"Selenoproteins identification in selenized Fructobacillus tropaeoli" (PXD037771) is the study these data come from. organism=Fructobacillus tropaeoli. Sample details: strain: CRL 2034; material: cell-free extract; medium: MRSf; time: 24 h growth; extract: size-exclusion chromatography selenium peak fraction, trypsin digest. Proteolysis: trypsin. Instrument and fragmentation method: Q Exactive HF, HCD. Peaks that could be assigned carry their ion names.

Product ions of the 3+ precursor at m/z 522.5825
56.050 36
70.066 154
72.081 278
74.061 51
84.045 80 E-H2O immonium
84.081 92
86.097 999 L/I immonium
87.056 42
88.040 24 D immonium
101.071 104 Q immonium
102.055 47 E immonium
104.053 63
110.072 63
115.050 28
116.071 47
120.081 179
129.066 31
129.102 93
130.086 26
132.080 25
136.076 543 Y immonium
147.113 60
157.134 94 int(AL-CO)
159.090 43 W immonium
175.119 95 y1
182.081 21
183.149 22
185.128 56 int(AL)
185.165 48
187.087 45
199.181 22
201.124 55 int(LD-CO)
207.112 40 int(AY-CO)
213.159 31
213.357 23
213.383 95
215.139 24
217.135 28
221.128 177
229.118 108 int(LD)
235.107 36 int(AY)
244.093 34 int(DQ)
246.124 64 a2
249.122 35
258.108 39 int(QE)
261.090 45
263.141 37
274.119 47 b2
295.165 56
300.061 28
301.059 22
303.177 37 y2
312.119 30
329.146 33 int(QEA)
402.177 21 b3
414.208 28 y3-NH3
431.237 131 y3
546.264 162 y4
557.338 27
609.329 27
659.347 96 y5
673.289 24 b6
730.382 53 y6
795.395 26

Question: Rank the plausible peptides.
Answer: SWQEAAYALDQQR (prob. 99%)

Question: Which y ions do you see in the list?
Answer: y1, y2, y3, y4, y5 and y6.

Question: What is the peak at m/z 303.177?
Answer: Ion y2 is the peak at m/z 303.177: the last 2 residues (QR), charge 1+.